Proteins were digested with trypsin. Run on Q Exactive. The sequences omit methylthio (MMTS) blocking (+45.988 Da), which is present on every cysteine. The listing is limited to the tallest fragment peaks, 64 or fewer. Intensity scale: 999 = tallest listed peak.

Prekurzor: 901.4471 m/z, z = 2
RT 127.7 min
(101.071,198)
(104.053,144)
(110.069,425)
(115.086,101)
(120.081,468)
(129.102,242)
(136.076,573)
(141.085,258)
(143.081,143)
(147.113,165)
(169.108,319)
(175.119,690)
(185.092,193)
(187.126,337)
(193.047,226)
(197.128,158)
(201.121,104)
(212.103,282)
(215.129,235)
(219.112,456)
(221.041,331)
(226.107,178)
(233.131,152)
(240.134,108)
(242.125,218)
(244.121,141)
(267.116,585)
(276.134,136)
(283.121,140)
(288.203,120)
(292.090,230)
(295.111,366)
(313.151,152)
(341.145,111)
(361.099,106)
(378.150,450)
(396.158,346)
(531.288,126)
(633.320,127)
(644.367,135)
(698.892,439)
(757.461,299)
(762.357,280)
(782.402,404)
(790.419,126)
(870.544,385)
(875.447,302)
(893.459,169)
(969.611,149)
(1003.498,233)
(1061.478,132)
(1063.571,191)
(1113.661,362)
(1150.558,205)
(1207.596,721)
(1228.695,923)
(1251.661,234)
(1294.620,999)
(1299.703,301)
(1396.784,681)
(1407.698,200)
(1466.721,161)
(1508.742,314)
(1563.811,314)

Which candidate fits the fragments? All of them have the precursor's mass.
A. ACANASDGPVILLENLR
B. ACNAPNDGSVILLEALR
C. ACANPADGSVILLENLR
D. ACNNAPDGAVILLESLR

C, which is ACANPADGSVILLENLR. Per candidate, the matched b and y ions number 10 for A, 6 for B, 13 for C and 3 for D.

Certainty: 99%
Fragment matches:
m/z 175.119: y1
m/z 193.047: a2
m/z 221.041: b2
m/z 288.203: y2
m/z 341.145: int PADG
m/z 531.288: y4
m/z 644.367: y5
m/z 698.892: y13 2+
m/z 757.461: y6
m/z 870.544: y7
m/z 969.611: y8
m/z 1113.661: y10
m/z 1228.695: y11
m/z 1299.703: y12
m/z 1396.784: y13